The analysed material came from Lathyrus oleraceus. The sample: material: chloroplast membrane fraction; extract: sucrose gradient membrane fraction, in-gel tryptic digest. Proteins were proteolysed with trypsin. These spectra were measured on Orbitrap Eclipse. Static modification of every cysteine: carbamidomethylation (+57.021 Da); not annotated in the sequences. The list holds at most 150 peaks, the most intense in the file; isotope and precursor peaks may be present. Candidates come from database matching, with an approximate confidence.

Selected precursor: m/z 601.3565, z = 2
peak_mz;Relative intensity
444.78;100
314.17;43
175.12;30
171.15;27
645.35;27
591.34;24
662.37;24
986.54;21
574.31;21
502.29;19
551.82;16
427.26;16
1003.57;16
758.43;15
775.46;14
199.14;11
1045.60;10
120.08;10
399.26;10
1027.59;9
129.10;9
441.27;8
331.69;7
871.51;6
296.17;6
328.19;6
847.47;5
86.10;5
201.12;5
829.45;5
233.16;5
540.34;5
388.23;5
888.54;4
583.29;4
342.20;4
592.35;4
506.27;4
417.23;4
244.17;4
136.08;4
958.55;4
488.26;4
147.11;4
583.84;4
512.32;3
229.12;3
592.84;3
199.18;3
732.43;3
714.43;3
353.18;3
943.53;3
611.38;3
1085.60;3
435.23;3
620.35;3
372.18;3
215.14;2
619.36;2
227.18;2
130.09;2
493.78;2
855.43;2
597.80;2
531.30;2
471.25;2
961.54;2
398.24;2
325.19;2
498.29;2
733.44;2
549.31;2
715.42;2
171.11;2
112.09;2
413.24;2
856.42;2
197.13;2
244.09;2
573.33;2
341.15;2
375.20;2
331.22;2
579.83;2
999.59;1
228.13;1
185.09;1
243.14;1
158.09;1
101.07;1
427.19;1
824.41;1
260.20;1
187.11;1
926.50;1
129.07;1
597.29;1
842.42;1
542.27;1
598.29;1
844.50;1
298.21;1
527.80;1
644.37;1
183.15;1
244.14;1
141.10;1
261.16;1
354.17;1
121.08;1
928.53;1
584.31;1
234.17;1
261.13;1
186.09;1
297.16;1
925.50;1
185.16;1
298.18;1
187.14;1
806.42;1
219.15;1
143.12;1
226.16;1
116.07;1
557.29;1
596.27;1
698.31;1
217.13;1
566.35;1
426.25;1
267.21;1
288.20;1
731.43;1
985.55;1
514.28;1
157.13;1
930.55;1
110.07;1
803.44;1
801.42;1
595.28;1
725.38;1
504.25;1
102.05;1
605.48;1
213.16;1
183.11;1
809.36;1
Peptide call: VVDLLAPYRR, probability 99%
PTMs: none; Chemical formula: C55H92N16O14; Theoretical neutral mass: 1200.6979 Da; Mass error: +0.5 ppm; Bond coverage: 8 of 9
Assigned peaks:
- 86.10: immonium L/I
- 112.09: immonium R-NH3
- 136.08: immonium Y
- 158.09: y_1-NH3
- 171.15: a_2
- 175.12: y_1
- 199.14: b_2
- 199.18: internal-LL-CO
- 201.12: internal-DL-CO
- 227.18: internal-LL
- 229.12: internal-DL
- 261.13: internal-PY
- 298.21: internal-LLA
- 314.17: b_3
- 328.19: internal-VDL
- 331.22: y_2
- 331.69: y_5++
- 342.20: internal-DLL
- 388.23: y_6++
- 399.26: a_4
- 413.24: internal-DLLA
- 417.23: internal-PYR
- 427.26: b_4
- 441.27: internal-VDLL
- 444.78: y_7++
- 488.26: internal-APYR
- 493.78: y_8-NH3++
- 502.29: y_8++
- 540.34: b_5
- 551.82: y_9++
- 573.33: y_4-H2O
- 574.31: y_4-NH3
- 591.34: y_4
- 592.35: precursor-H2O++
- 592.84: precursor-NH3++
- 611.38: b_6
- 645.35: y_5-NH3
- 662.37: y_5
- 758.43: y_6-NH3
- 775.46: y_6
- 871.51: y_7-NH3
- 888.54: y_7
- 985.55: y_8-H2O
- 986.54: y_8-NH3
- 1003.57: y_8
- 1027.59: b_9
- 1085.60: y_9-NH3